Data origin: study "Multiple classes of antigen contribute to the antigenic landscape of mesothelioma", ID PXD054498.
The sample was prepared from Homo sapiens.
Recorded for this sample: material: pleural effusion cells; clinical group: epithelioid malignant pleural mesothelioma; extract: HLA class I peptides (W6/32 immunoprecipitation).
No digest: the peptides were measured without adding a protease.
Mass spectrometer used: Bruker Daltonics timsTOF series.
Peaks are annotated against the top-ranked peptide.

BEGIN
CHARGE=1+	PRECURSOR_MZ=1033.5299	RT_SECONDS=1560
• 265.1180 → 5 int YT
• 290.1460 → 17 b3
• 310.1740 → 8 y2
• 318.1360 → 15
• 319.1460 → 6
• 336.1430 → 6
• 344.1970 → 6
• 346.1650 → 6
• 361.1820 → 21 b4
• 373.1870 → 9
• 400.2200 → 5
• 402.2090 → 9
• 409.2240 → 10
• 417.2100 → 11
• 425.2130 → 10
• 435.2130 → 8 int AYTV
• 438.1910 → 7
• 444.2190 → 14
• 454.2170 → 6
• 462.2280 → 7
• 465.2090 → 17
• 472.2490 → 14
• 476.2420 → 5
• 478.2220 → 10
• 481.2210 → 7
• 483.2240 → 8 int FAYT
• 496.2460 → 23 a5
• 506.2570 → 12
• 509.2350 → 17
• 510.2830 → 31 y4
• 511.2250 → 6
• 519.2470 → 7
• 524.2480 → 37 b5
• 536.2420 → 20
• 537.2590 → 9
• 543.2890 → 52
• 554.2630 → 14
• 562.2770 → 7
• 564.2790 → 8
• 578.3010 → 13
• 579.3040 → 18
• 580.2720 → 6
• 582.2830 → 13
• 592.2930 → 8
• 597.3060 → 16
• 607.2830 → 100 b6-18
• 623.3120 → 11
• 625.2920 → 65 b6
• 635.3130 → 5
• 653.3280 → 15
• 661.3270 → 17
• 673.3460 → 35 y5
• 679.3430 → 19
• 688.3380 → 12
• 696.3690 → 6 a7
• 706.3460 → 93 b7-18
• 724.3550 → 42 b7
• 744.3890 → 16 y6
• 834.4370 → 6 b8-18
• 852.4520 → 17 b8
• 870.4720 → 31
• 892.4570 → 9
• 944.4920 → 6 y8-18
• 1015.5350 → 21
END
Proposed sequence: AAFAYTVKY (confident)
Mods: none
Precursor mass error: -5.2 ppm
Share of listed intensity explained: 50%
Backbone bonds with an ion: 6 of 8
Organism: Homo sapiens
Neutral mass: 1032.523 Da